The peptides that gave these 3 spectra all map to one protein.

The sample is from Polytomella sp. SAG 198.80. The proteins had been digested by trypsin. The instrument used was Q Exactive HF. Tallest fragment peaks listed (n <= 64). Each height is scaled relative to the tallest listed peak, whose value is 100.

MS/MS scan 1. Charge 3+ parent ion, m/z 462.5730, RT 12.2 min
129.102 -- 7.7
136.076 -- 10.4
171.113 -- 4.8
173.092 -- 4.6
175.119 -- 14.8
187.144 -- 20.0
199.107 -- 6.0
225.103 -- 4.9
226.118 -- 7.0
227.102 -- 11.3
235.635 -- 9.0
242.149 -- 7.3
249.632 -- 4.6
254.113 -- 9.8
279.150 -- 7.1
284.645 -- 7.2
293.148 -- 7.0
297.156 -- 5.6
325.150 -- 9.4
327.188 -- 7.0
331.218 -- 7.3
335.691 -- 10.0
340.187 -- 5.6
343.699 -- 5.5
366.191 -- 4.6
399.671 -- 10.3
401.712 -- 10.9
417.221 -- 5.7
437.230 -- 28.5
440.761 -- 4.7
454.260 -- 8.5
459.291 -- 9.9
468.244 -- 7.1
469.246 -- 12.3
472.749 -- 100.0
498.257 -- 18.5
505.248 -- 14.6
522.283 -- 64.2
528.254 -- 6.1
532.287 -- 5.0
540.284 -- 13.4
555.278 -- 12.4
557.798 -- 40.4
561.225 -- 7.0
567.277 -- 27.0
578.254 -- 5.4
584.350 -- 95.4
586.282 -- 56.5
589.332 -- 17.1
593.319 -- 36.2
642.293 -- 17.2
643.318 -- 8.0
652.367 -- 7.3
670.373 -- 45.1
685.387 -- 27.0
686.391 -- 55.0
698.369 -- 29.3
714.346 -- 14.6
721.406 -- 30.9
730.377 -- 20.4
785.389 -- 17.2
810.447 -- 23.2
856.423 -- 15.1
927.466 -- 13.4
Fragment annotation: y1+ (175.12) | y2+ (331.22) | y6++ (366.19) | y7++ (401.71) | y8++ (437.23) | y9++ (472.75) | y10++ (522.28) | y11++ (557.80) | y12++ (593.32) | y5-NH3+ (643.32) | y6-NH3+ (714.35) | y7-NH3+ (785.39) | y8-NH3+ (856.42) | y9-NH3+ (927.47) | b3-H2O+ (254.11) | b4-H2O+ (325.15) | a2+ (173.09) | internal-AAV (242.15)
Peptide call: EAAAVAAAAEAERR
How sure: 0.99
Likely interfering peptide: FRGHSIPELQAK (3+, m/z 461.59): y4+ (459.29) | b4+ (498.26) | y6+ (685.39) | b6+ (698.37)

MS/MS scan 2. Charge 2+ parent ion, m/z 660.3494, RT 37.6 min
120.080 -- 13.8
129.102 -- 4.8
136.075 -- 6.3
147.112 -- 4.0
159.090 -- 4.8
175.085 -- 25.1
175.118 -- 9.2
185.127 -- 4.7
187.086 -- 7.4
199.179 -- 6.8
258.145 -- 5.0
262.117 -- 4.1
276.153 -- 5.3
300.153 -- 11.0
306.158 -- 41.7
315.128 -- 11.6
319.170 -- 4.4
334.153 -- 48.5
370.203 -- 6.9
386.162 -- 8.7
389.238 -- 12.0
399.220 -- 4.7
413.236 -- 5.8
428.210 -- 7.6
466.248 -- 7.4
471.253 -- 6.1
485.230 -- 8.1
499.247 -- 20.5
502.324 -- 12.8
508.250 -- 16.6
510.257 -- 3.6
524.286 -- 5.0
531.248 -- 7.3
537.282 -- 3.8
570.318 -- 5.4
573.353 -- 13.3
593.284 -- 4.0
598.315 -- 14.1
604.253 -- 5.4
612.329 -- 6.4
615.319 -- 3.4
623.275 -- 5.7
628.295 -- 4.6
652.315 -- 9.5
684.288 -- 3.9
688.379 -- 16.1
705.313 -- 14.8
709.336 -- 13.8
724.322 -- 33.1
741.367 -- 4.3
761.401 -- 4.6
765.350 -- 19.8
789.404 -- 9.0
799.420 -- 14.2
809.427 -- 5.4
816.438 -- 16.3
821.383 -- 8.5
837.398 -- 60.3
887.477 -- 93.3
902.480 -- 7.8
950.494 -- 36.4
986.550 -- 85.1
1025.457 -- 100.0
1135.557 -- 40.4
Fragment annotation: y1+ (147.11) | y2+ (276.15) | y3+ (389.24) | y4+ (502.32) | y5+ (573.35) | y6+ (688.38) | y7+ (816.44) | y8+ (887.48) | y9+ (986.55) | b2+ (334.15) | y1-H2O+ (129.10) | y2-H2O+ (258.15) | y7-NH3+ (799.42) | a2+ (306.16) | internal-DAL (300.15) | internal-AQD (315.13) | internal-AQDA (386.16) | internal-DALI (413.24) | internal-QDAL (428.21) | imm F (120.08) | imm W (159.09)
Peptide call: FWVAQDALIEK
How sure: 0.99

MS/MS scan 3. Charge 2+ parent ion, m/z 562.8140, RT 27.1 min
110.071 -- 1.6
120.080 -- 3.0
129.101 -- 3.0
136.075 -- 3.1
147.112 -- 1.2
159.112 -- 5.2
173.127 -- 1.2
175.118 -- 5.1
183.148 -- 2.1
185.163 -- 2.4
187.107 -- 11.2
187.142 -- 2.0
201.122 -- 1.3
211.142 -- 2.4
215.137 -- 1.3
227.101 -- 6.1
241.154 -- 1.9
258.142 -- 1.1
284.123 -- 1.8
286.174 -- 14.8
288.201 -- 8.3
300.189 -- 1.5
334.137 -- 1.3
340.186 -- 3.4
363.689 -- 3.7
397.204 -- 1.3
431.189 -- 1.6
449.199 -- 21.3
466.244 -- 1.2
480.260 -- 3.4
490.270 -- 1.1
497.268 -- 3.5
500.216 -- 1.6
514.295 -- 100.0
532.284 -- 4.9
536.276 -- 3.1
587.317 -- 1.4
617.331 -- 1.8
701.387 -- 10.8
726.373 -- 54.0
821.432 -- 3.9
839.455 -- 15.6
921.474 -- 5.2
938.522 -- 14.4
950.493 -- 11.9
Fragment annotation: y1+ (175.12) | y2+ (288.20) | y4+ (514.30) | y6+ (726.37) | y6++ (363.69) | y7+ (839.46) | y8+ (938.52) | b2+ (187.11) | b3+ (286.17) | y4-NH3+ (497.27) | a2+ (159.11) | internal-IP-CO (183.15) | internal-IP (211.14) | internal-PE (227.10) | internal-PEI (340.19)
Peptide call: SVVIPDPEIR
How sure: 0.99

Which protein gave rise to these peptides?
PPM-type phosphatase domain-containing protein (PPAR00522_LOCUS18656, A0A7S0VLJ0, Polytomella parva).

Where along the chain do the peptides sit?
FWVAQDALIEK (153-163), SVVIPDPEIR (277-286), EAAAVAAAAEAERR (450-463).

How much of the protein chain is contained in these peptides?
7% coverage, from 35 of 496 residues.